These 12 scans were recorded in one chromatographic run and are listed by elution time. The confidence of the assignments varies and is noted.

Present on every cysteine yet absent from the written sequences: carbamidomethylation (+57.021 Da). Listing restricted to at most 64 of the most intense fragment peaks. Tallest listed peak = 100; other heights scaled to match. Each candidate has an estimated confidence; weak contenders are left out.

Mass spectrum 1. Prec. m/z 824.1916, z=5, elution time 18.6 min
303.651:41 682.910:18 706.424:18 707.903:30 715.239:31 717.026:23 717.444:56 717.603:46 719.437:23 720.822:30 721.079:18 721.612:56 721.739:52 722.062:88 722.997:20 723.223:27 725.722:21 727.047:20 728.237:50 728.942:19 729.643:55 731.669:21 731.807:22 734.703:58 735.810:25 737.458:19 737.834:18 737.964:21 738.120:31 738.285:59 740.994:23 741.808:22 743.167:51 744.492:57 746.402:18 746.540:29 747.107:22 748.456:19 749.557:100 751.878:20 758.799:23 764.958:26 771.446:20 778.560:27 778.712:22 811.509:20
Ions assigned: no ion series assigned
Putative peptide: unidentified

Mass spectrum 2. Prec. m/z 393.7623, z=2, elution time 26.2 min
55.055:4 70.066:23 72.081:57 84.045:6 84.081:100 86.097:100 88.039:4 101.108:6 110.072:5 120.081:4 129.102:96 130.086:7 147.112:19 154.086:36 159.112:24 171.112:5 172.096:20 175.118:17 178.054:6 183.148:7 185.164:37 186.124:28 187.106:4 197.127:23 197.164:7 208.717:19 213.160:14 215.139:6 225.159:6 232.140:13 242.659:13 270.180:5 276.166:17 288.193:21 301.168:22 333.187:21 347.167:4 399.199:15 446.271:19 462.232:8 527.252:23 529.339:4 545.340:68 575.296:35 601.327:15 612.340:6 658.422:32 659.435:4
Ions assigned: 175.12 is y1 +R; 333.19 is y3 +AS; 446.27 is y4 +L; 545.34 is y5 +V; 658.42 is y6 +L; 225.16 is b2-NH3; 101.11 is a1; 72.08 is imm. V; 84.08 is imm. K-NH3; 86.10 is imm. L/I
Putative peptide: KLVLASR (strong)

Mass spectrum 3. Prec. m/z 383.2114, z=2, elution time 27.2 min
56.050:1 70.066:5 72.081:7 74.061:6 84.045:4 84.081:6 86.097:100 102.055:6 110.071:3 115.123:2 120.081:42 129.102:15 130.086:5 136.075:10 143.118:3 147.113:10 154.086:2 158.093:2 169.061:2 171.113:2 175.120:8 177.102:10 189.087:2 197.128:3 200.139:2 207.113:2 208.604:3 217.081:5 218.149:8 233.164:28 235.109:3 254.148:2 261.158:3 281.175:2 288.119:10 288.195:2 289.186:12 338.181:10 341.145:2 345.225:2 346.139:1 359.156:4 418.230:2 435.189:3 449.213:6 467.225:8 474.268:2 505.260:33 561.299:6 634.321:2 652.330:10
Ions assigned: 147.11 is y1 +K; 218.15 is y2 +A; 289.19 is y3 +A; 418.23 is y4 +E; 505.26 is y5 +S; 652.33 is y6 +F; 261.16 is b2 +LF; 129.10 is y1-H2O; 130.09 is y1-NH3; 200.14 is y2-H2O; 634.32 is y6-H2O; 233.16 is a2; 189.09 is int(SE-CO); 207.11 is int(FS-CO); 217.08 is int(SE); 235.11 is int(FS); 288.12 is int(SEA); 359.16 is int(SEAA); 435.19 is int(FSEA); 84.05 is imm. E-H2O; 84.08 is imm. K-NH3; 86.10 is imm. L/I; 102.06 is imm. E; 120.08 is imm. F
Putative peptide: LFSEAAK (strong)

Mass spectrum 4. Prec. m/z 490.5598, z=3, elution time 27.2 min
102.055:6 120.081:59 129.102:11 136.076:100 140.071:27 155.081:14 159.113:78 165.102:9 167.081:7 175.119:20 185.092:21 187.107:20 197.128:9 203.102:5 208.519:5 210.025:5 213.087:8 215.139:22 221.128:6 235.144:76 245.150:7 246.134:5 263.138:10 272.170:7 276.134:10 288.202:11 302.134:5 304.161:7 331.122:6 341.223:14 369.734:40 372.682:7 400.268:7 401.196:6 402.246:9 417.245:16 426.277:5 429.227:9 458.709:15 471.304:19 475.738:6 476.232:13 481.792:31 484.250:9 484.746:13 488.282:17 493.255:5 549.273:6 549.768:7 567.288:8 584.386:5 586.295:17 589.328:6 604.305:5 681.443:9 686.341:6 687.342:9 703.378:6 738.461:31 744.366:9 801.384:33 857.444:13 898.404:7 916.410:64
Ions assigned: no ion series assigned
Putative peptide: unassigned
Part of the spectrum fits: EIGPIAKPR/2 at m/z 490.80, with 175.12 is y1; 272.17 is y2; 400.27 is y3; 471.30 is y4; 584.39 is y5; 681.44 is y6; 738.46 is y7

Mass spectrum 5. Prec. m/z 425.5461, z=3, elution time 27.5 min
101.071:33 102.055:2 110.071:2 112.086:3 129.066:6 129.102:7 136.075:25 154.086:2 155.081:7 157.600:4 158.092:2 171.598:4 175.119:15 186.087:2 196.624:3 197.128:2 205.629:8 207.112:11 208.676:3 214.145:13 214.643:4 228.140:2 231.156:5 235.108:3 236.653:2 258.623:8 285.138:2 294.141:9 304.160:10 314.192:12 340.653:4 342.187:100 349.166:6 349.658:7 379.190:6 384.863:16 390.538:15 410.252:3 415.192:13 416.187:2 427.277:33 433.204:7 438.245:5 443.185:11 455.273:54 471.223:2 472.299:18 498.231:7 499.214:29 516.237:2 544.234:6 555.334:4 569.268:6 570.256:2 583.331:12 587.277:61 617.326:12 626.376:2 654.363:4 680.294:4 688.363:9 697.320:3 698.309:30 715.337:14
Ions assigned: no ion series assigned
Putative peptide: unassigned

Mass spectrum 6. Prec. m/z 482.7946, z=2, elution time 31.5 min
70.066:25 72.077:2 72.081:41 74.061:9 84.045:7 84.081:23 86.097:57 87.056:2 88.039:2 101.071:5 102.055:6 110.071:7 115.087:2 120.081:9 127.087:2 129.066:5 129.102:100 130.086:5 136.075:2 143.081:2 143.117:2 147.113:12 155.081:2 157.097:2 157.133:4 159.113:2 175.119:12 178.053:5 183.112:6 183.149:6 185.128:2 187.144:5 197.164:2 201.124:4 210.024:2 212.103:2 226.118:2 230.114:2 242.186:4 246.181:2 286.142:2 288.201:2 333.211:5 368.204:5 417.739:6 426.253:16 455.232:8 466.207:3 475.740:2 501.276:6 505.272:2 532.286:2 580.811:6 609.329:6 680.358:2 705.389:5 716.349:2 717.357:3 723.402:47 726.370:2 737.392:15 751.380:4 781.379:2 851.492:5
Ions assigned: 147.11 is y1 +K; 246.18 is y2 +V; 333.21 is y3 +S; 723.40 is y7; 851.49 is y8 +K; 426.25 is y8++; 242.19 is b2 +LK; 129.10 is y1-H2O; 130.09 is y1-NH3; 705.39 is y7-H2O; 417.74 is y8-NH3++; 72.08 is imm. V; 84.08 is imm. K-NH3; 86.10 is imm. L/I; 120.08 is imm. F
Putative peptide: LKGSVFSVK (moderate)

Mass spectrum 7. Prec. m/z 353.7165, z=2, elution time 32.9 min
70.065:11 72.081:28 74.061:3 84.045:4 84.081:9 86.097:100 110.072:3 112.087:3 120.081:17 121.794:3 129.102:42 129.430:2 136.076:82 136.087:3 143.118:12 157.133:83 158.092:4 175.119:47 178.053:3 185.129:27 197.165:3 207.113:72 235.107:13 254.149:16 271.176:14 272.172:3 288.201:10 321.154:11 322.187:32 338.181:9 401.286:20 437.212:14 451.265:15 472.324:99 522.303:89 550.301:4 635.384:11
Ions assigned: no ion series assigned
Putative peptide: no reliable match

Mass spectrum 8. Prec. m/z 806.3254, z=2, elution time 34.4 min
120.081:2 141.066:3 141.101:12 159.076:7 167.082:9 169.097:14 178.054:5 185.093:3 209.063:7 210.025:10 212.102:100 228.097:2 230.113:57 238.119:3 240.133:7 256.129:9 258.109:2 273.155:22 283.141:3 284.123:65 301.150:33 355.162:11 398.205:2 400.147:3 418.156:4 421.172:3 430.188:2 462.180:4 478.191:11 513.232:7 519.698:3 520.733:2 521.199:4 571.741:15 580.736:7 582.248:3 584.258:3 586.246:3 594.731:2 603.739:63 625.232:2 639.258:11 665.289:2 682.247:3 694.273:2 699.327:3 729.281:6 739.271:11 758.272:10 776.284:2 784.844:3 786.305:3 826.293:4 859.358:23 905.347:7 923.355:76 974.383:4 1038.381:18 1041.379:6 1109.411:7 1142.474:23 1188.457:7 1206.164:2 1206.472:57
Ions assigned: no ion series assigned
Putative peptide: none found

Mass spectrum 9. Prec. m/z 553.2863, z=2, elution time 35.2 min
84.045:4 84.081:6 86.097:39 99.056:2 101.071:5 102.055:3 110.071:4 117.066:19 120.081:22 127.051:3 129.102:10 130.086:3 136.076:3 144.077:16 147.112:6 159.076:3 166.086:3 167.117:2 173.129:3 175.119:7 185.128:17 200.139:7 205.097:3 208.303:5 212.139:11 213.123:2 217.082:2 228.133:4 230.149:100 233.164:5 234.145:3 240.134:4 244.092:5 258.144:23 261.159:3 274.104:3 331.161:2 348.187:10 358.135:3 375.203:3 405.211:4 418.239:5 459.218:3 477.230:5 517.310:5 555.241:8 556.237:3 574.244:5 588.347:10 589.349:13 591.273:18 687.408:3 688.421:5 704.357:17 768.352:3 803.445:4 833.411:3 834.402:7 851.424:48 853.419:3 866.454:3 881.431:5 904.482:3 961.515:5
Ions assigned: no ion series assigned
Putative peptide: unknown

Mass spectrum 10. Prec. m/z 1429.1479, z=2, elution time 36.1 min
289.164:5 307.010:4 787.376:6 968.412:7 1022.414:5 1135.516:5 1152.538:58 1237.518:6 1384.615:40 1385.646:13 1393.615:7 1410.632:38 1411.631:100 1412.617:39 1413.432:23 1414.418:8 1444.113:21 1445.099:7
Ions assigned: no ion series assigned
Putative peptide: none found

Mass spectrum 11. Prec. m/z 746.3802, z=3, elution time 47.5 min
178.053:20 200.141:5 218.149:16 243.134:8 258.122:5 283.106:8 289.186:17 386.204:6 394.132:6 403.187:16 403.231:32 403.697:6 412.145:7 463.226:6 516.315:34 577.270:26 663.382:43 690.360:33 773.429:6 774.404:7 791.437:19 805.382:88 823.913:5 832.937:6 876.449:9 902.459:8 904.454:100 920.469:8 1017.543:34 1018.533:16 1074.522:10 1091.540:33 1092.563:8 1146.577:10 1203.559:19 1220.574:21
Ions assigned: no ion series assigned
Putative peptide: no peptide assigned

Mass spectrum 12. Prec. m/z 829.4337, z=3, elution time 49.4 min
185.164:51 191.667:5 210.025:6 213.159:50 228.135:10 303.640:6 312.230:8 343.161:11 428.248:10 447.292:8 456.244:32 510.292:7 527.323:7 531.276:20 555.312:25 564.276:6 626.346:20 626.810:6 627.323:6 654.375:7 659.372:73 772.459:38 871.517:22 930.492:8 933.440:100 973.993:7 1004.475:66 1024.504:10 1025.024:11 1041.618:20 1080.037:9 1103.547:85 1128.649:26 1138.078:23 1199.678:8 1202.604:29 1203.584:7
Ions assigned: no ion series assigned
Putative peptide: unknown

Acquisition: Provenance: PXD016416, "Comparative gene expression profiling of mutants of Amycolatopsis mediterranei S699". The sample was obtained from Amycolatopsis mediterranei S699. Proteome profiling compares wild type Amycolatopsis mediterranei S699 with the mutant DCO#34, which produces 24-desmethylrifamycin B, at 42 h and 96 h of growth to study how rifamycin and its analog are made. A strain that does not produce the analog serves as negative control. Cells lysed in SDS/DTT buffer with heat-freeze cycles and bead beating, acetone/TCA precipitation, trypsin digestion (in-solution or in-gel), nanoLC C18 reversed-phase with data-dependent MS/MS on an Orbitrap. Experimental condition: material: cells. Proteins were subjected to digestion with trypsin. Instrument used: Q Exactive.